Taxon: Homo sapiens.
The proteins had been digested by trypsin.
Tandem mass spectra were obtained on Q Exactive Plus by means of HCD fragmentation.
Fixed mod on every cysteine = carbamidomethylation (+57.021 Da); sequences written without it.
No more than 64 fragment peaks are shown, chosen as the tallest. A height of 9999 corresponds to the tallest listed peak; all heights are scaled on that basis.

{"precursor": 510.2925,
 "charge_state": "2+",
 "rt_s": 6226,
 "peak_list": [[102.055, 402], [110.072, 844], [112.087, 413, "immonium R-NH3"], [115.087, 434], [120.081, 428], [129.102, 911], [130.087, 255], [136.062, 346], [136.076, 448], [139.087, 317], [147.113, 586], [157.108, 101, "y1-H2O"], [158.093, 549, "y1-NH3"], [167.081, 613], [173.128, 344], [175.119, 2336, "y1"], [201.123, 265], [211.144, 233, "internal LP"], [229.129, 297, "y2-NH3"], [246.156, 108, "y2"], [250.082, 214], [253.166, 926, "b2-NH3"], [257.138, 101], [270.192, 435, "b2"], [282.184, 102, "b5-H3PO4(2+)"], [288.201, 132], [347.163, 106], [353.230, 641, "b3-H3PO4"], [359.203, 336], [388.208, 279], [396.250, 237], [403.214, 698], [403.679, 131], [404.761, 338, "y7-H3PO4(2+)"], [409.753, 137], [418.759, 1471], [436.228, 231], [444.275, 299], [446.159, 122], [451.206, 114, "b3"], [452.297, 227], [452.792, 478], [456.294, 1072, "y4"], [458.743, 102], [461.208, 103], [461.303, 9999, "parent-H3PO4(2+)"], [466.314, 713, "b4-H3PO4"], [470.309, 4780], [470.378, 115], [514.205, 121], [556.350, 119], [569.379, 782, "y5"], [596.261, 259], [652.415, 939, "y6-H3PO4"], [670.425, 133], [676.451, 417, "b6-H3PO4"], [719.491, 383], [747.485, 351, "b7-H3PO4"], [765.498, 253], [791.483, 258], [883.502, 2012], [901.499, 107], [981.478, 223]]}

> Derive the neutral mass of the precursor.
With 1.00728 as the proton mass, (m/z − 1.00728) × 2 = 1018.570 Da.

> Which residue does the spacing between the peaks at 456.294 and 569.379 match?
A difference of 113.085 is observed; it matches leucine or isoleucine (L/I), residue mass 113.084.

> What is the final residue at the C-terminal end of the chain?
Arginine (R)

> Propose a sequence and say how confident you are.
1. IRT[Phospho]LPLAR 99%

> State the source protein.
DENN domain-containing protein 1A (DENND1A, Q8TEH3), residues 921 to 928.

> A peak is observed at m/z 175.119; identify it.
The signal at m/z 175.119 corresponds to y1, namely the last residue (R), charge 1+.